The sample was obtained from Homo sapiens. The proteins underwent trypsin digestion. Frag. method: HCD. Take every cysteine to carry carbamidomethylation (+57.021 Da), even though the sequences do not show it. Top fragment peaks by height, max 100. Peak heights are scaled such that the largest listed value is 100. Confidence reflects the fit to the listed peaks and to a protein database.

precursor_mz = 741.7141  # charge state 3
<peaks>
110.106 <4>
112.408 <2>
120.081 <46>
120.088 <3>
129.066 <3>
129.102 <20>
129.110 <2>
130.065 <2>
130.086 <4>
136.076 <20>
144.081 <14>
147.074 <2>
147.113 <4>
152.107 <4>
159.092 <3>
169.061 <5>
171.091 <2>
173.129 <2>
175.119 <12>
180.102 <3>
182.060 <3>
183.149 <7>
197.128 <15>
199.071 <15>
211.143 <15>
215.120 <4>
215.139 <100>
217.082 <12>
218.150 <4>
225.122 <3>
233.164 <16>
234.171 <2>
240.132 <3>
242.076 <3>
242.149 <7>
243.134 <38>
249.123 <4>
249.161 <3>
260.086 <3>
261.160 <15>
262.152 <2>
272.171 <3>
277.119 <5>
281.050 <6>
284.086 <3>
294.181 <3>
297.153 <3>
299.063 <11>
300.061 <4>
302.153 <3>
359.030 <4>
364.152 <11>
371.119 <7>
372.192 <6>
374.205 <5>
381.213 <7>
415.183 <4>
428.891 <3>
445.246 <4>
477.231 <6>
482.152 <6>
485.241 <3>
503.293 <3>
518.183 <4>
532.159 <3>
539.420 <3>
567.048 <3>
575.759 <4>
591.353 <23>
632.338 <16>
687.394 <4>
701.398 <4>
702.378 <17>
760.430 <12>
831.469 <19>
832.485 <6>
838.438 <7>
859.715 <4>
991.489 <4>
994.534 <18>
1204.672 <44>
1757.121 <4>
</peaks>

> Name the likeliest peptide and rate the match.
LEGDSEFLQPLYAKEIQSR - confident

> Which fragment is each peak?
120.081 → immonium F
136.076 → immonium Y
175.119 → y1
183.149 → internal PL-CO
199.071 → internal SE-H2O
211.143 → internal PL
215.139 → a2
217.082 → internal SE
225.122 → b2-H2O
233.164 → internal FL-CO
242.076 → internal GDS-H2O
242.149 → internal LQ
243.134 → b2
249.123 → internal EF-CO
260.086 → internal GDS
261.160 → internal FL
262.152 → y2
277.119 → internal EF
364.152 → internal SEF
374.205 → internal PLY
415.183 → b4
445.246 → internal PLYA
477.231 → internal SEFL
503.293 → y4
632.338 → y5
702.378 → internal PLYAKE
760.430 → y6
831.469 → y7
994.534 → y8
1204.672 → y10